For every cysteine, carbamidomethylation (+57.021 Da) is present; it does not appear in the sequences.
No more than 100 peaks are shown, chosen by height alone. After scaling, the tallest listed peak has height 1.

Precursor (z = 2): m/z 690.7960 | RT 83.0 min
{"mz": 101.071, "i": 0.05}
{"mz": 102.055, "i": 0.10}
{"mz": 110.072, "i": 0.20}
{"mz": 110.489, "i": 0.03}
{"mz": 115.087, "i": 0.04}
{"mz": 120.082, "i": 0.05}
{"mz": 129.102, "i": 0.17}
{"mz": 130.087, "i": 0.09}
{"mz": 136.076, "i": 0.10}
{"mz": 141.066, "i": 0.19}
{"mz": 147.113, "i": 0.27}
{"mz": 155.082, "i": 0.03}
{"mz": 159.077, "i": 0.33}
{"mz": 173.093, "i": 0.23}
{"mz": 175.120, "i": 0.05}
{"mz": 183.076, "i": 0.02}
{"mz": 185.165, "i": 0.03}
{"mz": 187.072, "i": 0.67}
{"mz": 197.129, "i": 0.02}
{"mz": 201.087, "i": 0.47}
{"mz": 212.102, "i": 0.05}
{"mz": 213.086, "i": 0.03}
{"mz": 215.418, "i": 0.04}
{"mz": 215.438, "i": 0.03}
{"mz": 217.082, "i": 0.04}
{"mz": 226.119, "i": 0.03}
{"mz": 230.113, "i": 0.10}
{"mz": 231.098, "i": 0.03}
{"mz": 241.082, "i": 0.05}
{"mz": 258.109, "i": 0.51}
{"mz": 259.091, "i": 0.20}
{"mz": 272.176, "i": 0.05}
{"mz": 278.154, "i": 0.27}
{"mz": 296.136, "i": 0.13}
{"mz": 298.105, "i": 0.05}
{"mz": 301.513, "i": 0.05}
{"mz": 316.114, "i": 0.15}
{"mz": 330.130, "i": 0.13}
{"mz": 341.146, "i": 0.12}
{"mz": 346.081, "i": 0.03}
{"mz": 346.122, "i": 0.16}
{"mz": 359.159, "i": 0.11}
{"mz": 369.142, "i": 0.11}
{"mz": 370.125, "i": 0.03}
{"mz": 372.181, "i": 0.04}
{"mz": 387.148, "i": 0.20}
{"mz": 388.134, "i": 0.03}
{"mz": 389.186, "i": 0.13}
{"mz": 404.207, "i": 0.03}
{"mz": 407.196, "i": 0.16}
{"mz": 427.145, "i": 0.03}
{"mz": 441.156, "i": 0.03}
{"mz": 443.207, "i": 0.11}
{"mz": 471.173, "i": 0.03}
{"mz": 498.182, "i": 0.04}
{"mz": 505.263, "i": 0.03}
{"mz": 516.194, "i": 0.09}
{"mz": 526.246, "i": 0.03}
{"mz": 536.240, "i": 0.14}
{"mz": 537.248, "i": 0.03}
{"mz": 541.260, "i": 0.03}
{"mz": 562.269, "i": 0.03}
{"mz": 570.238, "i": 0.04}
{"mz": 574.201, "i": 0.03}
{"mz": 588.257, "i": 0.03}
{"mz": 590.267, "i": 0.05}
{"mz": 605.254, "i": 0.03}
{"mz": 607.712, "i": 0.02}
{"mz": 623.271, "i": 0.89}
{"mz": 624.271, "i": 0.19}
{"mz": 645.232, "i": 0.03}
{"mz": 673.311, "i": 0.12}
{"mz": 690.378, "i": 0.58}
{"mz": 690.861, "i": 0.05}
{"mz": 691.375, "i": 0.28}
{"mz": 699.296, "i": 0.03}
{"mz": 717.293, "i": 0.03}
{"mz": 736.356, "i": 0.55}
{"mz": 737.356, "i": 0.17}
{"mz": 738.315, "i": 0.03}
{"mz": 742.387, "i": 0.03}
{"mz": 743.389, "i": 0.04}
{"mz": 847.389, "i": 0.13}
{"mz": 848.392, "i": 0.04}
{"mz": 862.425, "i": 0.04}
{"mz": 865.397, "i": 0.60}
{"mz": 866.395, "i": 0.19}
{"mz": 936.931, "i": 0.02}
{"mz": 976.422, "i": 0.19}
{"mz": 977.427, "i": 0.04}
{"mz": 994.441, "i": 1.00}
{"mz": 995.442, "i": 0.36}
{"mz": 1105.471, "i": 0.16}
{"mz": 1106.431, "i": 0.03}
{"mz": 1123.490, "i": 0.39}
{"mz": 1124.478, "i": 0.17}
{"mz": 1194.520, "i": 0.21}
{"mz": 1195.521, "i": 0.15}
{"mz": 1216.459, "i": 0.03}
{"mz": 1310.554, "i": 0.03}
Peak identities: 147.113 -> y1 +K, 278.154 -> y2 +M, 407.196 -> y3 +E, 536.240 -> y4 +E, 623.271 -> y5 +S, 736.356 -> y6 +I, 865.397 -> y7 +E, 994.441 -> y8 +E, 1123.490 -> y9 +E, 1194.520 -> y10 +A, 187.072 -> b2 +AD, 258.109 -> b3 +A, 387.148 -> b4 +E, 516.194 -> b5 +E, 645.232 -> b6 +E, 129.102 -> y1-H2O, 130.087 -> y1-NH3, 389.186 -> y3-H2O, 847.389 -> y7-H2O, 976.422 -> y8-H2O, 1105.471 -> y9-H2O, 369.142 -> b4-H2O, 498.182 -> b5-H2O, 1216.459 -> b11-H2O, 159.077 -> a2, 230.113 -> a3, 359.159 -> a4, 173.093 -> internal AE-CO, 183.076 -> internal AE-H2O, 201.087 -> internal AE, 217.082 -> internal SE, 231.098 -> internal EE-CO, 241.082 -> internal EE-H2O, 259.091 -> internal EE, 298.105 -> internal DAE-H2O, 316.114 -> internal DAE, 330.130 -> internal AEE, 346.122 -> internal SEE, 370.125 -> internal EEE-H2O, 388.134 -> internal EEE, 102.055 -> immonium E, 624.271 -> y5 13C, 737.356 -> y6 13C, 848.392 -> y7-H2O 13C, 866.395 -> y7 13C, 977.427 -> y8-H2O 13C, 995.442 -> y8 13C, 1195.521 -> y10 13C
Top hit: ADAEEEISEEMK (confidence 0.99)
Mods: none
Molecular formula: C55H89N13O26S
Precursor error: +0.9 ppm
Share of listed intensity explained: 75%
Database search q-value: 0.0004
Organism: Gallus gallus
Neutral mass: 1379.577 Da
Order not shown by the fragments: A1-D2

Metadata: Sample conditions: organism: Gallus gallus; fraction: high-pH fraction 7. Digested with trypsin. The instrument was Q Exactive, and the fragmentation method was HCD.